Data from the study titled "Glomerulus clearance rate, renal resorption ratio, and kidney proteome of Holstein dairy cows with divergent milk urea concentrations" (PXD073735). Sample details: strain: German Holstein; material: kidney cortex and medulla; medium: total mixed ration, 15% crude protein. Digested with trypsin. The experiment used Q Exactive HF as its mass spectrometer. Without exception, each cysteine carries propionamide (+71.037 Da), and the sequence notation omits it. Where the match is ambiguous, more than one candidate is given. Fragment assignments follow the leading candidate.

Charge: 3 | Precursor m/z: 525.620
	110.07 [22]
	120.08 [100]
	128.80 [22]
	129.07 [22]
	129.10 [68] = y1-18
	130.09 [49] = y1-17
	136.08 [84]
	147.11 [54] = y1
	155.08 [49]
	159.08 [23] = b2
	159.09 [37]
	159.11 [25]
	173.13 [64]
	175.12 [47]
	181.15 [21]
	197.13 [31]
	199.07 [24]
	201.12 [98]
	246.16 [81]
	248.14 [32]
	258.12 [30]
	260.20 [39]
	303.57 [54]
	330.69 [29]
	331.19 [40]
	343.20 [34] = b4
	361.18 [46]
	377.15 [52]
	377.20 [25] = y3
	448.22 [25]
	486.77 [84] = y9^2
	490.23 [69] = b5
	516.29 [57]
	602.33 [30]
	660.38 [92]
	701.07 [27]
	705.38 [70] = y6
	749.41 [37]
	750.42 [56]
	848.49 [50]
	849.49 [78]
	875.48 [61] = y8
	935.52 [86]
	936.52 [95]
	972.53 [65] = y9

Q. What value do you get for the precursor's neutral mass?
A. 1573.838 Da, calculated as (m/z − 1.00728) × 3.

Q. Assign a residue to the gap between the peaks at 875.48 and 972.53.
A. Gap: 97.05 | Match: proline (P) | Residue mass: 97.05

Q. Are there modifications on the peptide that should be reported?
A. Yes, this peptide has oxidation on M5.

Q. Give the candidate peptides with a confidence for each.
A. TGAIM[Oxidation]IPGISQLTEK
Certainty: 99%

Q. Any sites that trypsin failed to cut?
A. Missed cleavages: none.

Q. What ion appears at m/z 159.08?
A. Ion: b2. m/z: 159.08. Corresponds to the first 2 residues (TG), charge 1+.

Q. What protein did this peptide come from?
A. medium-chain acyl-CoA ligase (ACSM5, E1BHV3), residues 138 to 152.